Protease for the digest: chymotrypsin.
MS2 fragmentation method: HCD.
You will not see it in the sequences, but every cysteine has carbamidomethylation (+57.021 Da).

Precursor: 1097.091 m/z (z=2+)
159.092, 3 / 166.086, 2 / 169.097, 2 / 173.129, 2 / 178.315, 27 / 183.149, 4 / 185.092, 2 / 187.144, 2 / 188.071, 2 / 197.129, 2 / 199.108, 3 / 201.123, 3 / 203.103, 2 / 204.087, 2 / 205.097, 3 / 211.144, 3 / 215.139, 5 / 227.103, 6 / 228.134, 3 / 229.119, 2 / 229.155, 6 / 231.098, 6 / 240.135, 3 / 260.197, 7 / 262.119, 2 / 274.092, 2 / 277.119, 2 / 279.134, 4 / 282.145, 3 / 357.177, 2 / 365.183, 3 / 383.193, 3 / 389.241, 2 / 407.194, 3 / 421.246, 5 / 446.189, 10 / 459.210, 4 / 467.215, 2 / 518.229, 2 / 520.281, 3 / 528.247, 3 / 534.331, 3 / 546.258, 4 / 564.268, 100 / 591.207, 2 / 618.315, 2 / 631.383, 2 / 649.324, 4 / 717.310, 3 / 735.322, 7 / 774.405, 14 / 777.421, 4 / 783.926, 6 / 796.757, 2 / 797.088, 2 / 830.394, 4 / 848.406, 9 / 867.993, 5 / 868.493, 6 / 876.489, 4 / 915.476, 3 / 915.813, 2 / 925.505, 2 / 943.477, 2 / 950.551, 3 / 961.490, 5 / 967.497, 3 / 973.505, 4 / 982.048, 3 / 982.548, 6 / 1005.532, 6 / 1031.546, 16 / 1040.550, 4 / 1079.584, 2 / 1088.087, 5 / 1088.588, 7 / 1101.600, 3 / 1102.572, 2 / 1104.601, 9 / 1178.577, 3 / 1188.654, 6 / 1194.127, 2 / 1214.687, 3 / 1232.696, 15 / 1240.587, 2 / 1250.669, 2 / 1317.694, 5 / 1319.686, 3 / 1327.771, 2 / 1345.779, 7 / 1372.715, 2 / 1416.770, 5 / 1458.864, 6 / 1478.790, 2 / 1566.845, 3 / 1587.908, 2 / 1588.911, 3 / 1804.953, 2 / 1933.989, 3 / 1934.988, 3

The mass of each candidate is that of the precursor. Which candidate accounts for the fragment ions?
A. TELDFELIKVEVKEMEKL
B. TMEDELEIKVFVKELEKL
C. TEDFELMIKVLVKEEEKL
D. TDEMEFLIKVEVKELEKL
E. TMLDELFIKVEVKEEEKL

TELDFELIKVEVKEMEKL, listed as A. Compare the matched b and y ions: 27 for A, 6 for B, 11 for C, 6 for D and 7 for E.

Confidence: very high, 99%
Peak identities: 260.197 is y2 +KL, 389.241 is y3 +E, 520.281 is y4 +M, 649.324 is y5 +E, 777.421 is y6 +K, 876.489 is y7 +V, 1005.532 is y8 +E, 1104.601 is y9 +V, 1232.696 is y10 +K, 1345.779 is y11 +I, 1458.864 is y12 +L, 1587.908 is y13 +E, 867.993 is y14++ +F, 925.505 is y15++ +D, 982.048 is y16++ +L, 231.098 is b2 +TE, 459.210 is b4 +LD, 735.322 is b6 +FE, 848.406 is b7 +L, 961.490 is b8 +I, 1188.654 is b10 +KV, 1317.694 is b11 +E, 1416.770 is b12 +V, 1804.953 is b15 +KEM, 1933.989 is b16 +E, 967.497 is b16++, 1031.546 is b17++ +K, 1214.687 is y10-H2O, 1327.771 is y11-H2O, 717.310 is b6-H2O, 830.394 is b7-H2O, 943.477 is b8-H2O, 203.103 is a2, 1088.087 is parent-H2O++, 1088.588 is parent-NH3++, 518.229 is internal KEME, 868.493 is y14++ isotope, 982.548 is y16++ isotope, 1588.911 is y13 isotope, 1934.988 is b16 isotope